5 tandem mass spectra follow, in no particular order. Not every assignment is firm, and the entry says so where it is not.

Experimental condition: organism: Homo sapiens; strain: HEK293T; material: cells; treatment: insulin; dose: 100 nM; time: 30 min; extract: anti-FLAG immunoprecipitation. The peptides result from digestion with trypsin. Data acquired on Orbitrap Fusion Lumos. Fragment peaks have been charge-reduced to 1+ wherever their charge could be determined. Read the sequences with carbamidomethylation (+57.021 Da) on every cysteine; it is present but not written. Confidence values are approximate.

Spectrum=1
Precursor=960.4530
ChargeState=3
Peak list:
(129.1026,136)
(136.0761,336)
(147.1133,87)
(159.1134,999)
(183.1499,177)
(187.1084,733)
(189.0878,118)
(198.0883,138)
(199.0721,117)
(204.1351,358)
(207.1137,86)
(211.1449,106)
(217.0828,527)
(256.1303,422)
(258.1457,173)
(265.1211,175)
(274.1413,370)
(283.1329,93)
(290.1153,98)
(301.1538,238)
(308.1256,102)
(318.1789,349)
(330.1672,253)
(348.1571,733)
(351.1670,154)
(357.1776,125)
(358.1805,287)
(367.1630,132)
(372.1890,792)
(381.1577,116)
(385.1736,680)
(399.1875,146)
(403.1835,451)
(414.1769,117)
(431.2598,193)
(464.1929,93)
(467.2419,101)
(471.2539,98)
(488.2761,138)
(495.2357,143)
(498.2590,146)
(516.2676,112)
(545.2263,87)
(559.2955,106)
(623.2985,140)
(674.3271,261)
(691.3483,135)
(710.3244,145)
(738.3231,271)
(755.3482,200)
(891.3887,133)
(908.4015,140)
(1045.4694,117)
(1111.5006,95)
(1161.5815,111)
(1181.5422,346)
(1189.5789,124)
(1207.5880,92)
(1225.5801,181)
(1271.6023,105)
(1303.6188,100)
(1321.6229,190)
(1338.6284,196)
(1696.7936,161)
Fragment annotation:
mz,ion
129.1026,y1-H2O
136.0761,immonium Y
147.1133,y1
159.1134,a2
187.1084,b2
204.1351,y2
256.1303,b3-H2O
274.1413,b3
301.1538,y3-NH3
318.1789,y3
348.1571,int(YPS)
372.1890,int(EKN)
403.1835,int(SDIS)
488.2761,b5
1271.6023,b22-H2O^2
Candidates:
1. SVSLTCM[Oxidation]INGFYPSDISVEWEKNGK picked at isotope +2: moderate, 75%
2. something else: very low, 25%

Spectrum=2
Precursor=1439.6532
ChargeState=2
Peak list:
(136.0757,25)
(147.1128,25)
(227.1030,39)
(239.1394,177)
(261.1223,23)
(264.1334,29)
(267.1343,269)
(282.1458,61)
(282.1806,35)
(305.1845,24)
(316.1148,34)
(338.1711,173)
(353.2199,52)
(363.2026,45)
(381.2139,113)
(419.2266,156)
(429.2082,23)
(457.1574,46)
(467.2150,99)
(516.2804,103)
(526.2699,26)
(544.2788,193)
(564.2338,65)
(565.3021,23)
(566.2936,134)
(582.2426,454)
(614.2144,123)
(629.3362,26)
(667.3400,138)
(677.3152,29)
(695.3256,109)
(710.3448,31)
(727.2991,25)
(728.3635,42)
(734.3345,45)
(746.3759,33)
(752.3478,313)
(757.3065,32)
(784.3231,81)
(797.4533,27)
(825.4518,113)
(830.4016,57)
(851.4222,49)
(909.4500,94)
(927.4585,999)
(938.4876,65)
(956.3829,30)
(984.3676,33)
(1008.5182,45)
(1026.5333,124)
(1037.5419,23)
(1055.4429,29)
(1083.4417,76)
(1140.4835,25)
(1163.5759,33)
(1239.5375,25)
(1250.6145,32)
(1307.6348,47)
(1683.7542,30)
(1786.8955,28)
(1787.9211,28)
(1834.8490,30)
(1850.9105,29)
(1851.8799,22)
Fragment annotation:
mz,ion
136.0757,immonium Y
147.1128,y1
544.2788,y4
Candidates:
1. SPIPNYFCNEESMCSFLISGPNWK picked at isotope +1: low, 40%
2. something else: low, 60%

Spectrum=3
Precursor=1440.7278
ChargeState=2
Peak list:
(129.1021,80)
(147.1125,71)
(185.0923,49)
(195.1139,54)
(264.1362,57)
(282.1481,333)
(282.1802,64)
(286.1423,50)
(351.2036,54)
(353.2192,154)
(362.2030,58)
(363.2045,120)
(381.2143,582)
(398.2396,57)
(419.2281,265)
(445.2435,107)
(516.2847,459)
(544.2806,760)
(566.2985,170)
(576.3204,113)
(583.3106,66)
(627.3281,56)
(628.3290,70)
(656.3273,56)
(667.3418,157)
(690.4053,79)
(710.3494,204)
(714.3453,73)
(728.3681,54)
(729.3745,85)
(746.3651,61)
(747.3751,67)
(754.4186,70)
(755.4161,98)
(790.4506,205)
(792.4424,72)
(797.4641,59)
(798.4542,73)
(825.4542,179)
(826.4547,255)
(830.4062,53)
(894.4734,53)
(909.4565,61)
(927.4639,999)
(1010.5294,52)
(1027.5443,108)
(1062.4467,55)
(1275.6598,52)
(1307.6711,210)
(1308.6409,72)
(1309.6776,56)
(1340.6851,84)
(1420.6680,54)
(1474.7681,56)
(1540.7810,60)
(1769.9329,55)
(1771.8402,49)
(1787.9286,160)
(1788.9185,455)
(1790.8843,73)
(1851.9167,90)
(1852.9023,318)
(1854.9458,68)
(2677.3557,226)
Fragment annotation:
mz,ion
129.1021,y1-H2O
147.1125,y1
583.3106,b6-H2O
729.3745,b7
1308.6409,b12
1852.9023,b17
2677.3557,y23
Candidates:
1. SNTKVAQHEGQQDLNTTRHMNVELK picked at isotope +2: low, 50%
2. something else: low, 50%

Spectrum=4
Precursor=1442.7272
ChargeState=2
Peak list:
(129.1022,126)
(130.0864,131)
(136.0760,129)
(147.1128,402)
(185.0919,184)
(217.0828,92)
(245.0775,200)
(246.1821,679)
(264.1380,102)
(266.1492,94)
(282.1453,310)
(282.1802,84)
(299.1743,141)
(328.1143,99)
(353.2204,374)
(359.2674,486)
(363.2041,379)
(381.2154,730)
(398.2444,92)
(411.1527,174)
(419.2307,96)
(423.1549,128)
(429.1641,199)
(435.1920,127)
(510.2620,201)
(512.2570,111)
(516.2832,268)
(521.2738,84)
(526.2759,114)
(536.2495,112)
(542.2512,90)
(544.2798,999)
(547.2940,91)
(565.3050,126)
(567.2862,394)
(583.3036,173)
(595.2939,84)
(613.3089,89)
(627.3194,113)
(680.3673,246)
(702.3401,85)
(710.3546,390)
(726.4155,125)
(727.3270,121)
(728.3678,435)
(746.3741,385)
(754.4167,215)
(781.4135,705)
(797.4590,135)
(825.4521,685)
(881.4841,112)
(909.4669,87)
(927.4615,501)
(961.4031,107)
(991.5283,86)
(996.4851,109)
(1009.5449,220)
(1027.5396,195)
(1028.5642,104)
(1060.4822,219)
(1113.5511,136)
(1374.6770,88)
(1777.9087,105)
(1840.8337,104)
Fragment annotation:
mz,ion
129.1022,y1-H2O
130.0864,y1-NH3
136.0760,immonium Y
147.1128,y1
1060.4822,b8
Candidates:
1. NFVQTWFHLRNTDLYLLMQEWK picked at isotope +2: very low, 30%
2. QRPGQGLEWIGYINPSSGYTKYNQK: very low, 20%
3. NFVQTWFHLRN[Deamidated]TDLYLLMQEWK picked at isotope +1: very low, 10%
4. something else: low, 40%

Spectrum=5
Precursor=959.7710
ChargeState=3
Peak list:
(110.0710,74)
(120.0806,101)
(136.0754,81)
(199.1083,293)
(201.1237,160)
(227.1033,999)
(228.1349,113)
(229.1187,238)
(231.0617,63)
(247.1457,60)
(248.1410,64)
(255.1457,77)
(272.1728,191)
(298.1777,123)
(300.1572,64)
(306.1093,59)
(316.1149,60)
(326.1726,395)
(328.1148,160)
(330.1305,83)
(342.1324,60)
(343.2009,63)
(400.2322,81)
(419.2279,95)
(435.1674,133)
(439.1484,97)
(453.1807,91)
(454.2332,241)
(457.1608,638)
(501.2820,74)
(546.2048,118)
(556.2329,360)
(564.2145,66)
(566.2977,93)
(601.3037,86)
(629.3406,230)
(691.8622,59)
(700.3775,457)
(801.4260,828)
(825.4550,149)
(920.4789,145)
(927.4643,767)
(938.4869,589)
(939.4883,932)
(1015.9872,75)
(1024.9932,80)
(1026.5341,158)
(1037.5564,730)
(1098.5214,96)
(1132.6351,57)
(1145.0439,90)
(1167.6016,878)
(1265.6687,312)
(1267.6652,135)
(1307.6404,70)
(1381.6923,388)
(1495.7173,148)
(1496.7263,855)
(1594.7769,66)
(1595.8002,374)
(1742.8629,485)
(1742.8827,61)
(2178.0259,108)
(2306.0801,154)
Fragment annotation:
mz,ion
120.0806,immonium F
136.0754,immonium Y
298.1777,b3
566.2977,y10-NH3^2
601.3037,y5
801.4260,y7
Candidates:
1. SPIPNYFCNEESMCSFLISGPNWK: low, 50%
2. something else: low, 50%